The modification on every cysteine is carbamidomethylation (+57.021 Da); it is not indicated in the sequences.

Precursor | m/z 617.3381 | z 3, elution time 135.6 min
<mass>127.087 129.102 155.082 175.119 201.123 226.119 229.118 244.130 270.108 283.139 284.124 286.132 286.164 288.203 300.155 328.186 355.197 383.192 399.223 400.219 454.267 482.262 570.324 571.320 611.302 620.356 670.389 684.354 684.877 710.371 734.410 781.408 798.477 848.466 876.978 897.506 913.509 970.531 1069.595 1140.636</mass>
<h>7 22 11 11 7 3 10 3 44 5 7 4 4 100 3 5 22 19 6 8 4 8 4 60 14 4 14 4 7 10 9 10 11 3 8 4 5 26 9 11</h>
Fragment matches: {"127.087": "a2", "155.082": "b2", "175.119": "y1", "201.123": "internal DI-CO", "229.118": "internal DI", "244.130": "internal DK", "270.108": "b3", "284.124": "internal PAD", "286.164": "y5 2+", "288.203": "y2", "300.155": "internal EVA", "328.186": "internal DIV", "355.197": "a4", "383.192": "b4", "399.223": "internal VEVA", "400.219": "internal VGDK", "454.267": "a5", "482.262": "b5", "571.320": "y5", "611.302": "b6", "620.356": "y12 2+", "670.389": "y6", "684.877": "y13 2+", "710.371": "b7", "734.410": "y14 2+", "781.408": "b8", "798.477": "y7", "848.466": "y16 2+", "876.978": "y17 2+", "913.509": "y8", "970.531": "y9", "1069.595": "y10", "1140.636": "y11"}
Call: PGDIVEVAVGDKVPADIR - weak or PGDIVEVAVGDKVPADLR - weak
I/L variants: identical fragment masses.
Observed mass: 1848.992 Da

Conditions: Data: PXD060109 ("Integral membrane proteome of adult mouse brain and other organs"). Derived from Mus musculus. Experimental condition: genotype: wild type; material: skeletal muscle; extract: integral membrane fraction (carbonate-extracted); time: adult. Cleavage enzyme: trypsin.